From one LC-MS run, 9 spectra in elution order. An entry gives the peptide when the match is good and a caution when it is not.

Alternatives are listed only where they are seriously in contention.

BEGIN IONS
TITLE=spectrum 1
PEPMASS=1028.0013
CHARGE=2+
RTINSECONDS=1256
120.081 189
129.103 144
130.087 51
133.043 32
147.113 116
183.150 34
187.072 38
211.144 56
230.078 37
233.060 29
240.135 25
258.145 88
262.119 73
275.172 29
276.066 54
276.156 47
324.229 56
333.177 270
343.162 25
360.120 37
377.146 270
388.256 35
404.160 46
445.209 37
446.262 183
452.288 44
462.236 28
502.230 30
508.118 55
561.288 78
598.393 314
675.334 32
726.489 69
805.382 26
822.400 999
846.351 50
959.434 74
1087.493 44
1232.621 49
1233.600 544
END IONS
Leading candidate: no confident match

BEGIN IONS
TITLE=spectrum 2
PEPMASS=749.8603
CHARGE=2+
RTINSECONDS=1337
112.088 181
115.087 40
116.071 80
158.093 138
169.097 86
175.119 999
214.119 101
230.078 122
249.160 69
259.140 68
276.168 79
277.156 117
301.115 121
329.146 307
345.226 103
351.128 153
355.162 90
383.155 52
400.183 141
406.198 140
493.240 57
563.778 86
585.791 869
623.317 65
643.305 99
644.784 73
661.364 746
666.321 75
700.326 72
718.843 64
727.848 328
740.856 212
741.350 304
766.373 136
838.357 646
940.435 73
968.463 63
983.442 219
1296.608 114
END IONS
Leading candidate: VNDAVTTDGVQTTR with a sodium ion in place of a proton (+21.982 Da) (unlocalised)
Match confidence: probable, 90%
Ions assigned:
112.088 imm R-NH3
158.093 y_1-NH3+
175.119 y_1+
214.119 b_2+
230.078 internal ND
259.140 y_2-NH3+
276.168 y_2+
301.115 internal NDA
329.146 b_3+
383.155 b_4-NH3+
400.183 b_4+
585.791 y_11++
643.305 y_12++
661.364 y_6+
700.326 y_13++
740.856 precursor-H2O++
741.350 precursor-NH3++
838.357 b_8+
983.442 y_9-NH3+

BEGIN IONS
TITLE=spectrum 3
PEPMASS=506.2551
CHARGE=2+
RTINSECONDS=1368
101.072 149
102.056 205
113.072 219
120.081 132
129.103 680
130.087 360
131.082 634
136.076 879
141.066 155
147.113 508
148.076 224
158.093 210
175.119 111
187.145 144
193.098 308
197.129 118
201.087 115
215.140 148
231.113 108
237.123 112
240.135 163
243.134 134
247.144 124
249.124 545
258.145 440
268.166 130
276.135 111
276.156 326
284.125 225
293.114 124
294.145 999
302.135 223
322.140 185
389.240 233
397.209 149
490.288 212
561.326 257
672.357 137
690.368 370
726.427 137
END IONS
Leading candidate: (+57.02)-TYEATLEK
Match confidence: likely, 65%
Ions assigned:
102.056 imm E
129.103 y_1-H2O+
130.087 y_1-NH3+
131.082 a_1+
136.076 imm Y
147.113 y_1+
187.145 internal TL-CO
197.129 internal TL-H2O
201.087 internal EA
215.140 internal TL
243.134 internal LE
258.145 y_2-H2O+
276.156 y_2+
284.125 internal EAT-H2O
293.114 internal YE
294.145 a_2+
302.135 internal EAT
322.140 b_2+
389.240 y_3+
490.288 y_4+
561.326 y_5+
672.357 y_6-H2O+
690.368 y_6+

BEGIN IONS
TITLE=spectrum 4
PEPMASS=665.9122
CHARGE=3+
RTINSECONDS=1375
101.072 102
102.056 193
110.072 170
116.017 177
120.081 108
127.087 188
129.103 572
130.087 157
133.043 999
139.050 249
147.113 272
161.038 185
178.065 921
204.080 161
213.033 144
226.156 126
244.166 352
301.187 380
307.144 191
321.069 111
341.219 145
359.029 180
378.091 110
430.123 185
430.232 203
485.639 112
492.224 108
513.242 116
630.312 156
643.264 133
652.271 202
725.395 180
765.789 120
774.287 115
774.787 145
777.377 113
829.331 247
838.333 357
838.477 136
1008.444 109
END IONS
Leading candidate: C(+57.02)C(+57.02)GAEDKEAC(+57.02)FAEEGPK, carrying a calcium ion in place of two protons (+37.947 Da) at an undetermined site
Match confidence: probable, 90%
Taxon: Equus caballus
Ions assigned:
102.056 imm E
120.081 imm F
129.103 y_1-H2O+
130.087 y_1-NH3+
133.043 a_1+
147.113 y_1+
226.156 y_2-H2O+
244.166 y_2+
301.187 y_3+
307.144 y_6-NH3++
321.069 b_2+
378.091 b_3+
430.232 y_4+
485.639 b_8-H2O++
630.312 y_6+
643.264 y_11-H2O++
652.271 y_11++
765.789 y_13-NH3++
777.377 y_7+
829.331 y_15-H2O++
838.333 y_15++
1008.444 y_9+

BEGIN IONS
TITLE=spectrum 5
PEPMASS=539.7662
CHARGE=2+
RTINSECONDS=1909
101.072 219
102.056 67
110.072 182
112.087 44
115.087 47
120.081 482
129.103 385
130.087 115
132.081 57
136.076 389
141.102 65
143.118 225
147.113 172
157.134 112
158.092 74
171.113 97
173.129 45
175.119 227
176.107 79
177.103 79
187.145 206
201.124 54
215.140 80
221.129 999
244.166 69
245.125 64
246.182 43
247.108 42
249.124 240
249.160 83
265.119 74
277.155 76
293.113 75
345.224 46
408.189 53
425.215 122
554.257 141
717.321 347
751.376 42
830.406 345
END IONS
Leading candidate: TFLYEYSR
Match confidence: confident, 99%
Mods: none
Calculated mass: 1077.5131 Da
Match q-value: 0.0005
Taxon: Equus caballus
Peptide ends: one end was not made by the enzyme
Ions assigned:
102.056 imm E
112.087 imm R-NH3
120.081 imm F
136.076 imm Y
158.092 y_1-NH3+
175.119 y_1+
221.129 a_2+
245.125 y_2-NH3+
249.124 b_2+
249.160 internal LY-CO
265.119 internal YE-CO
277.155 internal LY
293.113 internal YE
408.189 y_3-NH3+
425.215 y_3+
554.257 y_4+
717.321 y_5+
830.406 y_6+

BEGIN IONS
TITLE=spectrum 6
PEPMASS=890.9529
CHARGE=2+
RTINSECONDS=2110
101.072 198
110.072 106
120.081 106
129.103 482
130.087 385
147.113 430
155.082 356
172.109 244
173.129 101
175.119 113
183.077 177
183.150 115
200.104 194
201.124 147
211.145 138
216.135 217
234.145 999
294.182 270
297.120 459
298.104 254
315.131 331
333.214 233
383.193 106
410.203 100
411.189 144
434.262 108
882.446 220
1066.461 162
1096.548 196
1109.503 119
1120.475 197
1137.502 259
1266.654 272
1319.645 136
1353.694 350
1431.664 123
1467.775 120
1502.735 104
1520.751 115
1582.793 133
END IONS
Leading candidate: QADLSGITEEAPLTVSK plus a sodium ion in place of a proton (+21.982 Da), site not determined
Match confidence: probable, 90%
Ions assigned:
101.072 a_1+
129.103 y_1-H2O+
130.087 y_1-NH3+
147.113 y_1+
172.109 a_2+
173.129 internal LS-CO
183.077 b_2-NH3+
183.150 internal PL-CO
200.104 b_2+
201.124 internal LS
211.145 internal PL
216.135 y_2-H2O+
234.145 y_2+
297.120 b_3-H2O+
298.104 b_3-NH3+
315.131 b_3+
333.214 y_3+
410.203 b_4-H2O+
411.189 b_4-NH3+
434.262 y_4+
882.446 precursor-NH3++
1066.461 b_10+
1096.548 y_10+
1109.503 a_11+
1120.475 b_11-NH3+
1137.502 b_11+
1266.654 y_12+
1353.694 y_13+
1431.664 b_14-NH3+

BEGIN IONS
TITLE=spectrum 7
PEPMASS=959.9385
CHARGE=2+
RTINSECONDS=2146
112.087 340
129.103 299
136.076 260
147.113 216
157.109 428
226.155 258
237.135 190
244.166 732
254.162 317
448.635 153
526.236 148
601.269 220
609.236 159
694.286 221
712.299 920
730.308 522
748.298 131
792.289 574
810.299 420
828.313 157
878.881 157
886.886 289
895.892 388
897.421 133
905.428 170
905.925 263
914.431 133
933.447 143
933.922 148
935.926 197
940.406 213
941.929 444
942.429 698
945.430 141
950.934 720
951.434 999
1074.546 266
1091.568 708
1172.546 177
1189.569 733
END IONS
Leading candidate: RPC(+57.02)FSALELDEGYVPK with a calcium ion in place of two protons (+37.947 Da) (unlocalised)
Match confidence: possible, 40%
Ions assigned:
112.087 imm R-NH3
129.103 y_1-H2O+
136.076 imm Y
147.113 y_1+
226.155 y_2-H2O+
237.135 b_2-NH3+
244.166 y_2+
254.162 b_2+
712.299 y_6-H2O+
730.308 y_6+
828.313 y_7-NH3+
886.886 b_15++
940.406 y_8-H2O+
950.934 precursor-H2O++
951.434 precursor-NH3++
1074.546 b_9+
1172.546 b_10-NH3+
1189.569 b_10+

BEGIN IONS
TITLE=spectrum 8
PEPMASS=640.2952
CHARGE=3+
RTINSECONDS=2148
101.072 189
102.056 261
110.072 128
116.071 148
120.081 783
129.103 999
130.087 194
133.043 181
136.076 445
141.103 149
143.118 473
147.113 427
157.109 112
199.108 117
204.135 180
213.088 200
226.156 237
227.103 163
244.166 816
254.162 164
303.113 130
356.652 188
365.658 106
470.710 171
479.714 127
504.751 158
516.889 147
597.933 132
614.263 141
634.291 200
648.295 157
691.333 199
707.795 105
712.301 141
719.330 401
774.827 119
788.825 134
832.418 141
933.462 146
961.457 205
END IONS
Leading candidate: RPC(+57.02)FSALELDEGYVPK and a calcium ion in place of two protons (+37.947 Da), position not fixed by the fragments
Match confidence: probable, 90%
Taxon: Equus caballus
Ions assigned:
102.056 imm E
120.081 imm F
129.103 y_1-H2O+
130.087 y_1-NH3+
133.043 imm C(cam)
136.076 imm Y
147.113 y_1+
226.156 y_2-H2O+
244.166 y_2+
254.162 b_2+
470.710 y_8-H2O++
479.714 y_8++
614.263 b_10++
634.291 precursor-H2O+++
648.295 b_5+
691.333 a_6+
719.330 b_6+
788.825 b_13++
832.418 b_7+
933.462 a_8+
961.457 b_8+

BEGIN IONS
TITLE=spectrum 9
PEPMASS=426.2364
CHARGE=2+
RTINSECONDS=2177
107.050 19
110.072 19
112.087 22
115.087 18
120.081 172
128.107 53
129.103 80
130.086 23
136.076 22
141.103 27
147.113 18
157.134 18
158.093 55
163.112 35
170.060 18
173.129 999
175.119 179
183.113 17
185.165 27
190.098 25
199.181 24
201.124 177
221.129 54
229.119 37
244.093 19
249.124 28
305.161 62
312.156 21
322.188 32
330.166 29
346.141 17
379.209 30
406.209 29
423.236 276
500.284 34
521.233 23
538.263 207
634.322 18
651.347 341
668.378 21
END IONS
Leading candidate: SLLDTFR
Match confidence: confident, 99%
Mods: none
Calculated mass: 850.4549 Da
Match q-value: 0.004
Taxon: Equus caballus
Peptide ends: one end was not made by the enzyme
Ions assigned:
112.087 imm R-NH3
120.081 imm F
158.093 y_1-NH3+
173.129 a_2+
175.119 y_1+
183.113 b_2-H2O+
201.124 b_2+
221.129 internal TF-CO
229.119 internal LD
249.124 internal TF
305.161 y_2-NH3+
312.156 internal LDT-H2O
322.188 y_2+
330.166 internal LDT
406.209 y_3-NH3+
423.236 y_3+
521.233 y_4-NH3+
538.263 y_4+
634.322 y_5-NH3+
651.347 y_5+

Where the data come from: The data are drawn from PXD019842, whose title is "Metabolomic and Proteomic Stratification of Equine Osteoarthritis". Species: Equus caballus. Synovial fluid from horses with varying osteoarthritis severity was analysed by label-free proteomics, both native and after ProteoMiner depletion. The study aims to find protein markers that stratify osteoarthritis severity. Sample conditions: material: synovial fluid; extract: native (no depletion). The proteins had been digested by trypsin. Spectra were acquired on Q Exactive.